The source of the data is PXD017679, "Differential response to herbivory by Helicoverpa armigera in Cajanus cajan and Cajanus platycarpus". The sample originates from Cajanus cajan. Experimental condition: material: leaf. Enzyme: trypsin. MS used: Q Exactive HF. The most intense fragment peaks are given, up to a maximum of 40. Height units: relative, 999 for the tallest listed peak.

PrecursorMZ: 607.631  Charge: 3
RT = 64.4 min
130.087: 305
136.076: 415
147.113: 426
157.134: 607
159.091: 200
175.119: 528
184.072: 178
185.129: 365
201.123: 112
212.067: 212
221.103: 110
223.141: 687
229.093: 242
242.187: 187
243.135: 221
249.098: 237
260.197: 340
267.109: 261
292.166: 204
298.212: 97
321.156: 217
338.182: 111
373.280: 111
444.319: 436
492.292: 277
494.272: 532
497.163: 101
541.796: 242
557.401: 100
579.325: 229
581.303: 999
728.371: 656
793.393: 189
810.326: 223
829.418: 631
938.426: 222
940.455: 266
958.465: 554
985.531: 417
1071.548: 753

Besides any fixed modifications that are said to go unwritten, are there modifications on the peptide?
No modifications to list.

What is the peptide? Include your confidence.
NNTEYKLETFSGVYR [secure]

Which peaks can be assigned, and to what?
175.119 (y1 +R), 338.182 (y2 +Y), 494.272 (y4 +GV), 581.303 (y5 +S), 728.371 (y6 +F), 829.418 (y7 +T), 958.465 (y8 +E), 1071.548 (y9 +L), 229.093 (b2 +NN), 321.156 (y2-NH3), 940.455 (y8-H2O), 212.067 (b2-NH3), 242.187 (int. KL), 243.135 (int. LE), 292.166 (int. YK), 136.076 (imm. Y)

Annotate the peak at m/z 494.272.
The signal at m/z 494.272 is annotated y4: the last 4 residues (GVYR), charge 1+.